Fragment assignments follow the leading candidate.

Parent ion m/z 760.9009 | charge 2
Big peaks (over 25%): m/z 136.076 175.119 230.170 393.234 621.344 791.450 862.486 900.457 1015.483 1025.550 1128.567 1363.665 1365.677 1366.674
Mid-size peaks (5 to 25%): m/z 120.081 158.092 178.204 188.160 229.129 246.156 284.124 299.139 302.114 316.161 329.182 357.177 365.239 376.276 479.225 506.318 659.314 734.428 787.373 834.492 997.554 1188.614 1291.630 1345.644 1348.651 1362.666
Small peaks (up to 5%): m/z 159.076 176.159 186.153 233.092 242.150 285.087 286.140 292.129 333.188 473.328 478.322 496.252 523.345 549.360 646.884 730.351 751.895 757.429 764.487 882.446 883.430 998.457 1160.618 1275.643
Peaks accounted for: y1 (175.119) | y2 (246.156) | y3 (333.188) | y4 (496.252) | y5 (659.314) | y6 (730.351) | y7 (787.373) | y8 (900.457) | y9 (1015.483) | y10 (1128.567) | b1 (393.234) | b2 (506.318) | b3 (621.344) | b4 (734.428) | b5 (791.450) | b6 (862.486) | b7 (1025.550) | b8 (1188.614) | b9 (1275.643) | y1-NH3 (158.092) | y2-NH3 (229.129) | y3-NH3 (316.161) | y4-NH3 (479.225) | y8-H2O (882.446) | y8-NH3 (883.430) | y9-NH3 (998.457) | a1 (365.239) | a2 (478.322) | a6 (834.492) | a7 (997.554) | a8 (1160.618) | precursor-H2O++ (751.895) | internal SA (159.076) | internal LGA (242.150) | internal DLG (286.140) | internal GAY (292.129) | internal DLGA (357.177) | immonium Y (136.076) | cleaved tag (230.170)
Match: (+229.16)-YLDLGAYYSAR
Est. probability: 99%
Modified residues: a TMT 6/10/11-plex tag on the N-terminus
Theoretical neutral mass: 1519.7874 Da
Backbone bonds with an ion: 10 of 10
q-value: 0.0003
Neutral mass: 1519.787 Da
Order taken from the database: none

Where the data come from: The sample was prepared from Mus musculus. Protease: trypsin. MS/MS on Orbitrap Fusion Lumos, fragmentation by HCD.